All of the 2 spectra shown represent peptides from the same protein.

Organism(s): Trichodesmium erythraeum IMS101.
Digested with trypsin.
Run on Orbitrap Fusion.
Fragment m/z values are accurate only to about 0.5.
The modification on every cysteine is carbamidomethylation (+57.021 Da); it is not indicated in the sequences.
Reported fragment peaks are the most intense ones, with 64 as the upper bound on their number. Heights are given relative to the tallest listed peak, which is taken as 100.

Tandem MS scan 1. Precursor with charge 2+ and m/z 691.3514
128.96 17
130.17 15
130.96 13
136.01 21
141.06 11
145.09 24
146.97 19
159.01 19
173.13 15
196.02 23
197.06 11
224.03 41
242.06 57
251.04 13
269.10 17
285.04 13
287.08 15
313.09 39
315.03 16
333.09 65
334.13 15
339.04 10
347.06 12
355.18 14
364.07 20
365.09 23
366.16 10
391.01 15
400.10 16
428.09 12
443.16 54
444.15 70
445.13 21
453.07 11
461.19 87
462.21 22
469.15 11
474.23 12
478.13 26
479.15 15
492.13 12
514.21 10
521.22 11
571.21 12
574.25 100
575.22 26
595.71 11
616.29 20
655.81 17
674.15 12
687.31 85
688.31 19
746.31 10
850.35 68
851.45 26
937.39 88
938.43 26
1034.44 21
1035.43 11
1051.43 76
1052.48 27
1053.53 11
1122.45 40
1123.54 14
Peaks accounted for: y1+ +K (146.97), y3+ +GE (333.09), y4+ +Q (461.19), y5+ +I (574.25), y6+ +L (687.31), y7+ +Y (850.35), y8+ +S (937.39), y8++ (469.15), y9+ +N (1051.43), y10+ +A (1122.45), b2+ +GT (159.01), b5+ +TAN (445.13), y1-H2O+ (128.96), y4-H2O+ (443.16), y4-NH3+ (444.15), y9-NH3+ (1034.44), b2-H2O+ (141.06), b3-H2O+ (242.06), b4-H2O+ (313.09), b5-NH3+ (428.09), b6-H2O+ (514.21), imm. Y (136.01), y4+ isotope (462.21), y5+ isotope (575.22), y6+ isotope (688.31), y7+ isotope (851.45), y8+ isotope (938.43), y9-NH3+ isotope (1035.43), y9+ isotope (1052.48), y10+ isotope (1123.54)
First choice: GTTANSYLIQGEK [99%]

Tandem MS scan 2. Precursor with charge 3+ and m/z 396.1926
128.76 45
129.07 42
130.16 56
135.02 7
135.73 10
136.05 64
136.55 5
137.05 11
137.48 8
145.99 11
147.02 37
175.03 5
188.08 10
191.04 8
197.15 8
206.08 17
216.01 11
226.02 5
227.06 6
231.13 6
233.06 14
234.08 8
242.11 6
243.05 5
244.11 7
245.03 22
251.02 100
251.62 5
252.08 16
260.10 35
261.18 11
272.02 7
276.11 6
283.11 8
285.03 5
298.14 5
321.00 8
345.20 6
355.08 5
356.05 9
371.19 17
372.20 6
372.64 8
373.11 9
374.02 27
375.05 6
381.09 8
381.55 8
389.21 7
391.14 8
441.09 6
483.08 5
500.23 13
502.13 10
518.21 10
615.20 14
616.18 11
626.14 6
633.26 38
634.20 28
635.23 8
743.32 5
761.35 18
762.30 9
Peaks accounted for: y1+ +K (147.02), y2+ +L (260.10), y3+ +E (389.21), y4+ +E (518.21), y5+ +D (633.26), y6+ +K (761.35), y6++ (381.09), y1-H2O+ (129.07), y2-H2O+ (242.11), y3-H2O+ (371.19), a2+ (251.02), imm. Y (136.05), y6+ isotope (762.30)
First choice: DYFKDEELK [99%]

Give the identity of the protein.
Flavin reductase-like, FMN-binding (Tery_0770, Q117X8).

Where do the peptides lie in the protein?
GTTANSYLIQGEK (41-53), DYFKDEELK (121-129).

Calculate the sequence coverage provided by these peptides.
22 of 574 residues; coverage 4%.